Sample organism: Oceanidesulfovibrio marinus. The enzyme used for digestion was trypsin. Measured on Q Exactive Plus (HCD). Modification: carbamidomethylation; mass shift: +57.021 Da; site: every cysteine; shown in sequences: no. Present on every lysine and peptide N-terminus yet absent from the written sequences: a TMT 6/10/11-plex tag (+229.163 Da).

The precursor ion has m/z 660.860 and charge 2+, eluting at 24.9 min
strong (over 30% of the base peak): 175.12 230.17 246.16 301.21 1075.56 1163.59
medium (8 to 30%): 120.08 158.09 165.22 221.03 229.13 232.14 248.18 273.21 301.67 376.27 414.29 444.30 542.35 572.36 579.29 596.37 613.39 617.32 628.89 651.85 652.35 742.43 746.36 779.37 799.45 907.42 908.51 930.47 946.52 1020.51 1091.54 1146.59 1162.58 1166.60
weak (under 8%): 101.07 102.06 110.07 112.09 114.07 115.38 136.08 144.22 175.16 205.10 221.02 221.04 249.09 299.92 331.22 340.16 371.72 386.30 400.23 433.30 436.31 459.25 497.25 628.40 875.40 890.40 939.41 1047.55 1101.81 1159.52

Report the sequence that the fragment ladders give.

The precursor m/z of 660.860 at charge 2+ translates to a neutral mass of 1319.705 Da.

Take water plus a proton (19.018) as the start and read the y series from the C-terminus:
y1 175.12: +156.10 = R
y2 246.16: +71.04 = A
y? 579.29: +333.13 = a gap that may be F + W, or M(+15.99) + W (this step gives no order)
y? 779.37: +200.08 = a gap that may be A + E (this step gives no order)
y? 907.42: +128.05 = Q
y? 1020.51: +113.09 = L/I
Subtracting the last y ion from MH+: 300.20 = A with the terminal +229.16

The b ions, taken from the N-terminus, build up from a proton (1.007):
b1 301.21: +300.20 = A with the terminal +229.16
b2 414.29: +113.08 = L/I
b3 542.35: +128.06 = Q
b4 613.39: +71.04 = A
b5 742.43: +129.04 = E
b6 799.45: +57.02 = G
b7 946.52: +147.07 = F
b8 1075.56: +129.04 = E
b9 1146.59: +71.03 = A
Between the last b ion and the whole peptide (MH+ - H2O): 156.11 = R

The sequence assigned to this spectrum is AIQAEGFEAR, and its computed mass is 1319.704 Da. These steps cannot tell L from I.

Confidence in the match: 99%
Fragment matches: 101.07 [imm Q], 102.06 [imm E], 112.09 [imm R-17], 120.08 [imm F], 158.09 [y1-17], 175.12 [y1], 205.10 [int(GF)], 229.13 [y2-17], 230.17 [whole tag], 246.16 [y2], 273.21 [a1], 301.21 [b1], 386.30 [a2], 414.29 [b2], 542.35 [b3], 579.29 [y5], 613.39 [b4], 651.85 [precursor-18^2+], 652.35 [precursor-17^2+], 742.43 [b5], 779.37 [y7], 799.45 [b6], 890.40 [y8-17], 907.42 [y8], 946.52 [b7], 1020.51 [y9], 1075.56 [b8], 1146.59 [b9]